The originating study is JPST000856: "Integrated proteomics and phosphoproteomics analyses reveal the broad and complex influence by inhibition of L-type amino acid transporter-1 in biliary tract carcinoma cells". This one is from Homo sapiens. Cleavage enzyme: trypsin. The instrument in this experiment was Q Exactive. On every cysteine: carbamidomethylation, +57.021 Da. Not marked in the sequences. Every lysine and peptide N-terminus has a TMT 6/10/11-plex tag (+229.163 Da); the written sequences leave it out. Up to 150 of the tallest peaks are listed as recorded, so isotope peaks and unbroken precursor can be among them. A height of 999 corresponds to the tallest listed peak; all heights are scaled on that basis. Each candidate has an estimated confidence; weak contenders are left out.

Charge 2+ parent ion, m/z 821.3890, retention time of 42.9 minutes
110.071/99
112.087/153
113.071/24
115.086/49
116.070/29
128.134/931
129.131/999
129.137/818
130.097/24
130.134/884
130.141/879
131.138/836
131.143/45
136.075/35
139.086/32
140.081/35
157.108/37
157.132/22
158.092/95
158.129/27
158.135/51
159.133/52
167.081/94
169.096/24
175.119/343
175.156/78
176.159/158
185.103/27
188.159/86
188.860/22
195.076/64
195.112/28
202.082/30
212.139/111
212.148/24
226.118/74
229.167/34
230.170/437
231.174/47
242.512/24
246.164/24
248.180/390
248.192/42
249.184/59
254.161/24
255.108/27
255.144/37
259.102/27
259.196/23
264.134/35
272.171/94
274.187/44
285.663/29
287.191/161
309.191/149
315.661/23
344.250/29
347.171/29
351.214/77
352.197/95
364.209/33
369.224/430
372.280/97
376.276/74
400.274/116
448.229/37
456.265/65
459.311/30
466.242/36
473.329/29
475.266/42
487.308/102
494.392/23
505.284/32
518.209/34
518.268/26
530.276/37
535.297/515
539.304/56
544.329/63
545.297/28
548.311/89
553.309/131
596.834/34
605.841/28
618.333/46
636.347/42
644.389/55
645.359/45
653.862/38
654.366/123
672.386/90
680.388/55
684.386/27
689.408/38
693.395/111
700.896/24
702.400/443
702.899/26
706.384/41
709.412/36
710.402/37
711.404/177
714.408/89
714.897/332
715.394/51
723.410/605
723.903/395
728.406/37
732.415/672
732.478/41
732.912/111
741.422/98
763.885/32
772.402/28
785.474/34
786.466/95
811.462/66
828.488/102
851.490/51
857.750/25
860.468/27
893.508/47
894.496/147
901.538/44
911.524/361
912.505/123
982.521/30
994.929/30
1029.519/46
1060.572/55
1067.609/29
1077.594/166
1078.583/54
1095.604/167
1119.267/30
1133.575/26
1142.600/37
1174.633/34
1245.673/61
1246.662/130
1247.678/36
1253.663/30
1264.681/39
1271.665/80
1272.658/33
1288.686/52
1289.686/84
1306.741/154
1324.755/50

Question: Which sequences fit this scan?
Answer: GLSGQRT[Phospho]PS[Phospho]PPR - secure

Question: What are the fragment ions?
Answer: 175.12 y1; 272.17 y2; 369.22 y3; 287.19 b1; 400.27 b2; 487.31 b3; 544.33 b4; 672.39 b5; 828.49 b6; 157.11 y1-H2O; 158.09 y1-NH3; 254.16 y2-H2O; 255.14 y2-NH3; 351.21 y3-H2O; 352.20 y3-NH3; 518.21 y4-H2O; 535.30 y5-H3PO4; 811.46 b6-NH3; 911.52 b7-H3PO4; 456.27 b7-H3PO4++; 259.20 a1; 372.28 a2; 459.31 a3; 644.39 a5; 772.40 p-H3PO4++; 112.09 immonium R-NH3; 230.17 cleaved tag; 128.13 reporter; 129.13 reporter; 129.14 reporter; 130.13 reporter; 130.14 reporter; 131.14 reporter; 131.14 reporter; 231.17 cleaved tag M+1